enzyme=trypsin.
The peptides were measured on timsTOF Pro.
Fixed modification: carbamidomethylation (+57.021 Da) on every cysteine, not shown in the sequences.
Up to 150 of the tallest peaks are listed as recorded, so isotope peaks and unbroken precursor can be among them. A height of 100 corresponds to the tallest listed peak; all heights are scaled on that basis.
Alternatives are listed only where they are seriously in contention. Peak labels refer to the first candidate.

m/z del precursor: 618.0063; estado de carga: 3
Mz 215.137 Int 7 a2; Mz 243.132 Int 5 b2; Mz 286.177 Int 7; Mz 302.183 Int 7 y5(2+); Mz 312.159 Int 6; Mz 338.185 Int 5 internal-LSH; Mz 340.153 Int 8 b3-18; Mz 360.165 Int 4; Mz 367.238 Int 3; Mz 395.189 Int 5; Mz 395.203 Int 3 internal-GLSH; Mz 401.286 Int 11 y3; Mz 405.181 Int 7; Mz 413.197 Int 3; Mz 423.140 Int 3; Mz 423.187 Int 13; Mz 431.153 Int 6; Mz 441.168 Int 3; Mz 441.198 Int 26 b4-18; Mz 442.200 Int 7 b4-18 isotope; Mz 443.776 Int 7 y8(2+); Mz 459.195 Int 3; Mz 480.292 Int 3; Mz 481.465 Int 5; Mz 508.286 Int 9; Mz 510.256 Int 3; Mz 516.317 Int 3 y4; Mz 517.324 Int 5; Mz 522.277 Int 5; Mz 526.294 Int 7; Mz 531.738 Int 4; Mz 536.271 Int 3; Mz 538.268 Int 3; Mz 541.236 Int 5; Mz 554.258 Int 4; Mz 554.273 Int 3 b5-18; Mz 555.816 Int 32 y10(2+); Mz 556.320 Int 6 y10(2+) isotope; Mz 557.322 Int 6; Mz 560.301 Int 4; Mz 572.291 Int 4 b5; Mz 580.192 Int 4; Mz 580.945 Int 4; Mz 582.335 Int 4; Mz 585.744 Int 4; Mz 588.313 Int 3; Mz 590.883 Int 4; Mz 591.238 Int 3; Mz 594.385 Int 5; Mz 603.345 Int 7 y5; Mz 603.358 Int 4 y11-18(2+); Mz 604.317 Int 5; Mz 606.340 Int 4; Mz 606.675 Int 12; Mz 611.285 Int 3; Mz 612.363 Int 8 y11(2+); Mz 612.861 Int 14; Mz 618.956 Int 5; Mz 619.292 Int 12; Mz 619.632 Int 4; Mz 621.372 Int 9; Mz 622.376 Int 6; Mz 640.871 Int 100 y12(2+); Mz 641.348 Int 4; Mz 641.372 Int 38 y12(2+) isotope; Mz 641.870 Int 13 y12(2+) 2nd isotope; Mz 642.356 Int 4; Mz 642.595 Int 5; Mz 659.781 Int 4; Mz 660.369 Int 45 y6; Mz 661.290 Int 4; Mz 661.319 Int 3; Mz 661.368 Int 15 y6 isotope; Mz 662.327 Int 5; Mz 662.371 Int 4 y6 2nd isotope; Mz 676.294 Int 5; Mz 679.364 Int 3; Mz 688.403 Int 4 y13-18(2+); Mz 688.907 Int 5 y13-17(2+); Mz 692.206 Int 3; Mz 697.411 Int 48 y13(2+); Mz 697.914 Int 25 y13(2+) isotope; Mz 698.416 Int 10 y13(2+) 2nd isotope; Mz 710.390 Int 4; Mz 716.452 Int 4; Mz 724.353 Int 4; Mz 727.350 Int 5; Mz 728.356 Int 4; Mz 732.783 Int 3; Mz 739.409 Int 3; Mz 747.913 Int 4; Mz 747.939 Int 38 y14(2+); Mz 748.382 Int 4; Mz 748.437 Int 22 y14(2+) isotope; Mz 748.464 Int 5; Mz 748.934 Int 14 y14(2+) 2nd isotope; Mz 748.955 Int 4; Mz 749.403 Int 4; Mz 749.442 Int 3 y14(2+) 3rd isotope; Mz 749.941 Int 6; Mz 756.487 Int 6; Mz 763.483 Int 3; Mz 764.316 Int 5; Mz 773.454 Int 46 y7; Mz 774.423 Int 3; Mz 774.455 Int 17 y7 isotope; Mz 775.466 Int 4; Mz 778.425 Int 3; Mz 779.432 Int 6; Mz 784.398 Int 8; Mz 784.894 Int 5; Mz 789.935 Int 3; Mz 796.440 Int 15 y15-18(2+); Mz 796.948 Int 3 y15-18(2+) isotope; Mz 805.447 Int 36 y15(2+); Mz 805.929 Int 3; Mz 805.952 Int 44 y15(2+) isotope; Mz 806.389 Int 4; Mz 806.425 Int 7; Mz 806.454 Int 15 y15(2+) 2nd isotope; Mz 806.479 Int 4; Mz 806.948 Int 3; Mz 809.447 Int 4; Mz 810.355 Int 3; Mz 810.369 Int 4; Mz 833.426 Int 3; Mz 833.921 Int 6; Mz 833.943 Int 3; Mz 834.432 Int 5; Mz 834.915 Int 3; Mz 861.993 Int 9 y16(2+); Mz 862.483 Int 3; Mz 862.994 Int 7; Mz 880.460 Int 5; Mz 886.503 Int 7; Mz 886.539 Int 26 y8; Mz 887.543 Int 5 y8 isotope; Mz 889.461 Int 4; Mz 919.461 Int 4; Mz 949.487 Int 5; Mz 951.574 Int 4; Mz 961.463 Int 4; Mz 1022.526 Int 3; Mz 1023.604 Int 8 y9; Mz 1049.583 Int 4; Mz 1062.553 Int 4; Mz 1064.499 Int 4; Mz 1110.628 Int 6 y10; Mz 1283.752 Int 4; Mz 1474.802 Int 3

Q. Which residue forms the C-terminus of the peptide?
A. The residue is arginine (R).

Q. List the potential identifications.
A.
1. ELDTLGLSHLIGSDLLR: 90%

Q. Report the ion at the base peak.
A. The peak at m/z 640.871 is y12(2+): the last 12 residues (GLSHLIGSDLLR), charge 2+.

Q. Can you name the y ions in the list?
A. y3, y4, y5, y6, y7, y8, y9, y10, y11, y12, y13, y14, y15 and y16.

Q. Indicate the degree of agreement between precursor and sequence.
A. Theory gives m/z 618.0107; the error is then -7.1 ppm.